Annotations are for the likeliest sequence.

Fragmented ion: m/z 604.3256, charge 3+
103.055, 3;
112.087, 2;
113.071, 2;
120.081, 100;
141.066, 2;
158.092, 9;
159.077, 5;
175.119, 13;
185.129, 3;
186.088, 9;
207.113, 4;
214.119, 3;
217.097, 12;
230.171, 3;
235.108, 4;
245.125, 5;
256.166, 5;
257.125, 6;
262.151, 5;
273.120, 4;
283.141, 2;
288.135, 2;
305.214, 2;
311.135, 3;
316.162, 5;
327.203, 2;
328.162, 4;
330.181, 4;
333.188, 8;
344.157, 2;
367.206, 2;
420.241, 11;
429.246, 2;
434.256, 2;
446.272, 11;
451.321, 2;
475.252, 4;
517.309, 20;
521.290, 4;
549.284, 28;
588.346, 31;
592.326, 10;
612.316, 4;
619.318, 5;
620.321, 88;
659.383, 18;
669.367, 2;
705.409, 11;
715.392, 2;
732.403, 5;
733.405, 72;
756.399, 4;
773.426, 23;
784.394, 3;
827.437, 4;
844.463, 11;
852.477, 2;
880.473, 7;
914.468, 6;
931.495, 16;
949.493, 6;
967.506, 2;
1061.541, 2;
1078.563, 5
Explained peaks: 112.087 (imm R-NH3), 120.081 (imm F), 141.066 (int SA-H2O), 158.092 (y1-NH3), 159.077 (int SA), 175.119 (y1), 185.129 (int AL), 186.088 (int AN), 207.113 (int FS-CO), 214.119 (int AAA), 217.097 (int FS-H2O), 235.108 (int FS), 245.125 (y2-NH3), 256.166 (int AAL), 257.125 (int ANA), 262.151 (y2), 273.120 (int SAN), 305.214 (intact tag), 316.162 (y3-NH3), 327.203 (int AAAL), 328.162 (int ANAA), 333.188 (y3), 344.157 (int SANA), 420.241 (b1), 429.246 (y4-NH3), 446.272 (y4), 517.309 (y5), 521.290 (a2), 549.284 (b2), 588.346 (y6), 592.326 (a3), 620.321 (b3), 659.383 (y7), 705.409 (a4), 715.392 (b4-H2O), 733.405 (b4), 756.399 (y8-NH3), 773.426 (y8), 827.437 (y9-NH3), 844.463 (y9), 852.477 (a5), 880.473 (b5), 914.468 (y10-NH3), 931.495 (y10), 949.493 (b6-H2O), 967.506 (b6), 1061.541 (y11-NH3), 1078.563 (y11)
Candidate peptides:
#1 (+304.21)-DEALFSANAAALASR: secure
Modifications: a TMTpro tag on the N-terminus | Calculated mass: 1809.9546 Da | Explained intensity: 93% | Cleavages seen: 14 of 14 | Order not fixed by the main ion series: none

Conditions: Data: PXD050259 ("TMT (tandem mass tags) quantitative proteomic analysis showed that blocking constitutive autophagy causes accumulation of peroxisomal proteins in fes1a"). The sample was taken from Arabidopsis thaliana. The sample: material: seedlings; medium: MS solid medium. Proteins were proteolysed with trypsin. Precursors were fragmented using HCD; instrument: Q Exactive HF.